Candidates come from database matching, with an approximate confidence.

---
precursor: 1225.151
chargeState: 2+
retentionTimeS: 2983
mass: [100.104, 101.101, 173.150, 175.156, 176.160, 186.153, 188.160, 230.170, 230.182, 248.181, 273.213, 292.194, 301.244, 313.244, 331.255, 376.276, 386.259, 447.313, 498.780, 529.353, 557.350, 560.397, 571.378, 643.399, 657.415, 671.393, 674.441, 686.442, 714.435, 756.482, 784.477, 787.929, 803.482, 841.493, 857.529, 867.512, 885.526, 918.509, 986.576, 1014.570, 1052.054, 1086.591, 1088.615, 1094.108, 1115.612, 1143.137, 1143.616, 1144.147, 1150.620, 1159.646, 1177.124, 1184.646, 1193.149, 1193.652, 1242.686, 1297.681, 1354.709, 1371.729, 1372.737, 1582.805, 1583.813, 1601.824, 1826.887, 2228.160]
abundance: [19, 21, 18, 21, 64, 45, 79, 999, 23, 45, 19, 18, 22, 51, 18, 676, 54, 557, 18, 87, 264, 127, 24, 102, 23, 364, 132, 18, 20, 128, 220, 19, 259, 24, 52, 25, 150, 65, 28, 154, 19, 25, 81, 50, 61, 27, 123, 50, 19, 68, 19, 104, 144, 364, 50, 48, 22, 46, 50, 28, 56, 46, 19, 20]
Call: [TMT6plex]-VK[Succinyl]NLTEEM[Oxidation]AGLDENIAK[TMT6plex] (0.90)
Bonds covered: 14 of 16
Annotated peaks: 376.28 y1, 447.31 y2, 560.40 y3, 674.44 y4, 803.48 y5, 918.51 y6, 1088.62 y8, 1159.65 y9, 557.35 b2, 671.39 b3, 784.48 b4, 885.53 b5, 1014.57 b6, 1143.62 b7, 657.42 y4-NH3, 1242.69 y10-CH4SO, 1371.73 y11-CH4SO, 1601.82 y13-CH4SO, 867.51 b5-H2O, 1297.68 b9-CH4SO, 1354.71 b10-CH4SO, 301.24 a1, 529.35 a2, 643.40 a3, 756.48 a4, 857.53 a5, 986.58 a6, 1115.61 a7, 1193.15 precursor-CH4SO++, 230.17 whole tag, 1193.65 precursor-CH4SO++ iso1, 1372.74 y11-CH4SO iso1

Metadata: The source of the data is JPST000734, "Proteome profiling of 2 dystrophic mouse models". The sample material stems from Mus musculus. Recorded for this sample: strain: C57BL/6 background; material: tibialis anterior muscle; health: mixed: healthy and Duchenne muscular dystrophy models; time: 80 weeks of age; multiplexed genotypes: wild type, mdx, mdx52 (3 mice each); fraction: IEF fraction 14. Protease for the digest: trypsin. Fragment spectra were generated by HCD and measured on Q Exactive.